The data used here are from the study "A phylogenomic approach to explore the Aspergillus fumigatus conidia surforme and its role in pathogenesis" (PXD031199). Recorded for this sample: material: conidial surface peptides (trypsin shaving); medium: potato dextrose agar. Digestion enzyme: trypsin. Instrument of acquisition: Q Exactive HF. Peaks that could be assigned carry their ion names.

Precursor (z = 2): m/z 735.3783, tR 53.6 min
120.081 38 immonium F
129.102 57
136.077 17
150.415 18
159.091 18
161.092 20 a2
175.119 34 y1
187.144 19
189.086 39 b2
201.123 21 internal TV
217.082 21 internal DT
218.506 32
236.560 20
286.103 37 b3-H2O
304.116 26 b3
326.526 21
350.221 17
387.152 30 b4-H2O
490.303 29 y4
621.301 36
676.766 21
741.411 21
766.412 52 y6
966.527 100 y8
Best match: TSDTVSLFETTIR
Posterior probability: 99%
Runners-up: -
Formula: C63H104N16O24
Calculated mass: 1468.7409 Da
Mass error: +0.8 ppm
Explained intensity: 60%
Bonds covered: 6 of 12
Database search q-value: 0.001
Observed mass: 1468.742 Da